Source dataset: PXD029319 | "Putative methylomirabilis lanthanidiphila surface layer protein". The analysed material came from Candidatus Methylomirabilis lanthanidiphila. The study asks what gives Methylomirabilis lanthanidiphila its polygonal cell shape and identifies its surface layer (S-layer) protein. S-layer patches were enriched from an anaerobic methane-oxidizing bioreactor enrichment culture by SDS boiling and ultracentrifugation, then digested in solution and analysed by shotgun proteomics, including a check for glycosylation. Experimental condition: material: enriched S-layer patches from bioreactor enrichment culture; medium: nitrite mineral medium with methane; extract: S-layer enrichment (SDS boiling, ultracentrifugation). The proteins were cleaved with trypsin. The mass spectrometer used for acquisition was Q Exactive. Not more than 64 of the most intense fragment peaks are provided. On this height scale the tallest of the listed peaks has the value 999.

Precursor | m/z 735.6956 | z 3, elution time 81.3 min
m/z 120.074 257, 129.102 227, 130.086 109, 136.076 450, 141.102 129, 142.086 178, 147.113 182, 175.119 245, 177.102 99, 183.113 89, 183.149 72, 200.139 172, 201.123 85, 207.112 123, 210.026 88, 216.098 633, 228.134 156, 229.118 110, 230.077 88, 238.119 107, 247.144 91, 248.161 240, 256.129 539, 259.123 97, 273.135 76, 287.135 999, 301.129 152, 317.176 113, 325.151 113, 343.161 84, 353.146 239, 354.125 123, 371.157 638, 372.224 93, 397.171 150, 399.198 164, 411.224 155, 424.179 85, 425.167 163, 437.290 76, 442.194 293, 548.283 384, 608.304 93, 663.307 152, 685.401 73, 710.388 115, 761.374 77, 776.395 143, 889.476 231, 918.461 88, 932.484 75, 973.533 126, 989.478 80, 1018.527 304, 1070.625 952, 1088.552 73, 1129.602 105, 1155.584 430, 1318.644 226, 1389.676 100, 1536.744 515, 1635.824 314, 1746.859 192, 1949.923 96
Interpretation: [Formyl]-LNDAQVFAYHELIDHYTK
Match probability: 70%
Annotation:
  147.113 y1 +K
  248.161 y2 +T
  411.224 y3 +Y
  548.283 y4 +H
  663.307 y5 +D
  776.395 y6 +I
  889.476 y7 +L
  1018.527 y8 +E
  1155.584 y9 +H
  1318.644 y10 +Y
  1389.676 y11 +A
  1536.744 y12 +F
  1635.824 y13 +V
  1949.923 y16 +DAQ
  142.086 b1 +[Formyl]-L
  256.129 b2 +N
  371.157 b3 +D
  442.194 b4 +A
  129.102 y1-H2O
  130.086 y1-NH3
  1746.859 y14-NH3
  238.119 b2-H2O
  353.146 b3-H2O
  354.125 b3-NH3
  424.179 b4-H2O
  425.167 b4-NH3
  228.134 a2
  343.161 a3
  201.123 int. ID-CO
  229.118 int. ID
  230.077 int. ND
  247.144 int. VF
  273.135 int. YH-CO
  301.129 int. YH
  136.076 imm. Y